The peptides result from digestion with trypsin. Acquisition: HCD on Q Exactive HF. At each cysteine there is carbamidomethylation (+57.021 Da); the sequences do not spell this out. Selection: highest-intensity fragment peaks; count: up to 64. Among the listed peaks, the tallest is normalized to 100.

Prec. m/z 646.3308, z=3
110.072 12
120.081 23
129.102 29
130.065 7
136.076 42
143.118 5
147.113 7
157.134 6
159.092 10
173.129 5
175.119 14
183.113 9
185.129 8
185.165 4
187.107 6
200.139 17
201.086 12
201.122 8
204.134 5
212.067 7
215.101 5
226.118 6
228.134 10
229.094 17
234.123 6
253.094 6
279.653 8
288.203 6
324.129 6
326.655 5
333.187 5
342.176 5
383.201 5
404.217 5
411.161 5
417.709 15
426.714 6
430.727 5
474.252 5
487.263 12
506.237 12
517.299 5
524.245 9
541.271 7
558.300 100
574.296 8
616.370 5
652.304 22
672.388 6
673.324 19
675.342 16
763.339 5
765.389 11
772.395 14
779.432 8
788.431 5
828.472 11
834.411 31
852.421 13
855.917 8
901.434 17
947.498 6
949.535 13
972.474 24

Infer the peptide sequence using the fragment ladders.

Given a precursor m/z of 646.3308 and a charge of 3+, the neutral mass equals 1935.971 Da.

y series, read from the C-terminus, starting from water plus a proton (19.018):
y1 175.119: +156.101 = R
y3 333.187: +158.068 = possibly A + S, or G + T
y5 558.300: +225.113 = possibly P + Q
y6 673.324: +115.024 = D
y7 772.395: +99.071 = V
y8 901.434: +129.039 = E
y9 972.474: +71.040 = A
Last y ion to MH+: 964.50 = a stretch that the mass alone does not identify

Start at 1.007 (a proton) and follow the b series from the N-terminus:
b2 253.094: +252.087 = possibly D + H
b3 324.129: +71.035 = A
b4 411.161: +87.032 = S
b5 524.245: +113.084 = L/I
b6 652.304: +128.059 = Q
b7 765.389: +113.085 = L/I
b8 852.421: +87.032 = S

Across the two ladders, b 852.421 to the complement of y 972.474: 113.09 = L/I

That gives {252.087}ASLQLSLAEVD{225.113}{158.068}R; these steps do not settle the rest. L is written for L/I.

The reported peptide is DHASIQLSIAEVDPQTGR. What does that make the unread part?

DH accounts for the 252.087 gap (calc. 252.086).
PQ accounts for the 225.113 gap (calc. 225.111).
TG accounts for the 158.068 gap (calc. 158.069).
The whole peptide comes to 1935.965 Da, against 1935.971 measured.

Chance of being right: 0.99
Peak assignments:
mz,ion
175.119,y1
333.187,y3
558.300,y5
279.653,y5^2
673.324,y6
772.395,y7
901.434,y8
972.474,y9
253.094,b2
324.129,b3
411.161,b4
524.245,b5
652.304,b6
326.655,b6^2
765.389,b7
383.201,b7^2
852.421,b8
426.714,b8^2
541.271,y5-17
506.237,b5-18
834.411,b8-18
417.709,b8-18^2
947.498,b9-18
474.252,b9-18^2
574.296,b11-18^2
157.134,internal IA-28
173.129,internal SI-28
183.113,internal SI-18
185.129,internal IA
187.107,internal VD-28
201.086,internal AE
201.122,internal SI
215.101,internal VD
226.118,internal PQ
110.072,immonium H